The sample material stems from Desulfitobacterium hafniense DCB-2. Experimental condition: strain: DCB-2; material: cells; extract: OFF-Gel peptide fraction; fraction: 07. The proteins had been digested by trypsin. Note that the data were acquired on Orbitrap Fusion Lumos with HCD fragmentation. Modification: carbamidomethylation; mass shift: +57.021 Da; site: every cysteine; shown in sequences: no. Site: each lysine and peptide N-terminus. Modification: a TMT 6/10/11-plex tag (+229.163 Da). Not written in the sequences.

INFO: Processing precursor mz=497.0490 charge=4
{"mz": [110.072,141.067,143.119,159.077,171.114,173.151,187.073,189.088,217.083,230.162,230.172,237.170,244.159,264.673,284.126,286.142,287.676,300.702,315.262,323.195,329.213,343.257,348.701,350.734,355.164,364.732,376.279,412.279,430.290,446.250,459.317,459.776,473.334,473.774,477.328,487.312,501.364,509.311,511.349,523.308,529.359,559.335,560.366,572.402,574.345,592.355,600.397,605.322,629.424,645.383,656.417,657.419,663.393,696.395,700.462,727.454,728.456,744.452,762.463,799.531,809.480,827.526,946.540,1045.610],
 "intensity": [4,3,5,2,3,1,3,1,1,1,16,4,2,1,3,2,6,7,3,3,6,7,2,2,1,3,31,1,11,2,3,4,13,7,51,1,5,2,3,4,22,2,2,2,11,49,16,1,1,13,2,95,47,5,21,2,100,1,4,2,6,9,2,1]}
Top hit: TDLHIHVPEGAIPK (confidence 90%)
Modified residues: only the fixed ones
Chemical formula: C85[13C]8H151N21[15N]2O24
Calculated mass: 1984.1511 Da
Matched intensity: 15%
Cleavages seen: 8 of 13
Organism: Desulfitobacterium hafniense
Neutral mass: 1984.167 Da
Residues whose order the peaks leave open: T1-D2, P8-I12
Peak assignments: 376.279 = y1; 230.172 = whole tag; 473.334 = y2; 473.774 = b6^2+; 809.480 = b5; 696.395 = b4; 110.072 = immonium H; 237.170 = y2^2+; 523.308 = b7^2+; 446.250 = b2; 946.540 = b6; 559.335 = b3; 348.701 = b4^2+; 1045.610 = b7
Looks chimeric with: ISVAGAVADTK, charge 3, m/z 497.31; its peaks: 430.290 = b2; 477.328 = y2; 529.359 = b3; 592.355 = y3; 600.397 = b4; 657.419 = b5; 663.393 = y4; 728.456 = b6; 762.463 = y5; 827.526 = b7